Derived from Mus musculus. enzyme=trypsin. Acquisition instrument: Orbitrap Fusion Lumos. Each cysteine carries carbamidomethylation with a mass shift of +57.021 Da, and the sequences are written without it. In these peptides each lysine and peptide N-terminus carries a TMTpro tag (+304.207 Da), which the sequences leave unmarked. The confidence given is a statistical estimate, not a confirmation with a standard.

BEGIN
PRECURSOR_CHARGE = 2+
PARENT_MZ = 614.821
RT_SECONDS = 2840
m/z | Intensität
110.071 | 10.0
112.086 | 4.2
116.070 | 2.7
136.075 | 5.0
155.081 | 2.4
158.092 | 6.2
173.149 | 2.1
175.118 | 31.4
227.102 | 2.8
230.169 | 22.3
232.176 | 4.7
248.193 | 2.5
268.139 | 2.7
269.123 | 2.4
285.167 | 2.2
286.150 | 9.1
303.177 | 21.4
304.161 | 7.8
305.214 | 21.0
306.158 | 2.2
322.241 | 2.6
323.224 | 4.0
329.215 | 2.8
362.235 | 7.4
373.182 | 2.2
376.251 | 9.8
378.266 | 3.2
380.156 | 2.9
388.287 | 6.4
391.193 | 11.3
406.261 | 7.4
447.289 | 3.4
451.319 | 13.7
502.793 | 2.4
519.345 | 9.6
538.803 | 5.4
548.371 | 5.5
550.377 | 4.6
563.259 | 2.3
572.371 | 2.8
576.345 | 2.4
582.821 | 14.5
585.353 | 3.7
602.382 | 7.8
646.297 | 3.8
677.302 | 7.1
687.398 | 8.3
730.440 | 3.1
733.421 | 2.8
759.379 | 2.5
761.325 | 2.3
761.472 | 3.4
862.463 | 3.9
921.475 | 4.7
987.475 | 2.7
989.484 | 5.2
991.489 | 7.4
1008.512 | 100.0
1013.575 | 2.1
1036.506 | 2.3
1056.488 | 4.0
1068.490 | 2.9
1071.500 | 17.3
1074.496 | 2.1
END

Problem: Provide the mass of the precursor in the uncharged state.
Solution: Applying (m/z − 1.00728) × 2 yields 1227.627 Da.

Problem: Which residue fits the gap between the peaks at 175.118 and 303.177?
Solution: The two peaks differ by 128.059; this matches glutamine (Q), residue mass 128.059.

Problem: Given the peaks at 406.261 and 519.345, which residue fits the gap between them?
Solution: The interval measures 113.084 and matches leucine or isoleucine (L/I), residue mass 113.084.

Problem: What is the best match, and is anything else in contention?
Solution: TLM[+15.9949]MEQR, probability 0.95

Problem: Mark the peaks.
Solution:
y1 175.118
y2 303.177
y4 563.259
b1 406.261
b2 519.345
y1-NH3 158.092
y2-H2O 285.167
y2-NH3 286.150
y5-CH4SO 646.297
y6-CH4SO 759.379
b3-CH4SO 602.382
b4-CH4SO 733.421
b5-CH4SO 862.463
b6-H2O 1036.506
a1 378.266
precursor-CH4SO++ 582.821
imm. R-NH3 112.086
tag ion 305.214